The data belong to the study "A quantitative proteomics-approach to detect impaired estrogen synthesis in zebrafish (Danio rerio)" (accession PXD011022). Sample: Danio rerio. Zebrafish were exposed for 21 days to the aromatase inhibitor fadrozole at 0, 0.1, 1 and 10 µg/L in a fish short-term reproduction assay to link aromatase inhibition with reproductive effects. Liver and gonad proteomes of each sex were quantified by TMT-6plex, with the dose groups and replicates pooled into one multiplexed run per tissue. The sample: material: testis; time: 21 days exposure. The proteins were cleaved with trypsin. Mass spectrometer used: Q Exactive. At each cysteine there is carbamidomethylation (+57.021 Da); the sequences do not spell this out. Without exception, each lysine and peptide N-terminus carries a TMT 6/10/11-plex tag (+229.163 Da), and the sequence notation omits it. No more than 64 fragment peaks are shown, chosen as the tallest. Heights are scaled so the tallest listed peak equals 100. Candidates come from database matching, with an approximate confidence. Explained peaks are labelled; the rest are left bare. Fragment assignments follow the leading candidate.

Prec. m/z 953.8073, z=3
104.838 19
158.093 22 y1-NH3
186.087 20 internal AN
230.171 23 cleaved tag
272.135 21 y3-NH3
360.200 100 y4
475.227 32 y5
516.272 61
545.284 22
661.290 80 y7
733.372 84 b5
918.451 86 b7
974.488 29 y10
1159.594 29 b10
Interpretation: YPGGEANLGAALQEVADSLLGEDAGGR (probable, 90%)
Theoretical neutral mass: 2858.4249 Da
Precursor error: -8.7 ppm
Share of listed intensity explained: 84%
Bonds covered: 7 of 26
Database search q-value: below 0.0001
Organism: Danio rerio
Measured neutral mass: 2858.400 Da
Stretches of unproven order: Y1-E5, A6-N7, L8-A10, A11-D17, S18-L20, G21-E22, A24-R27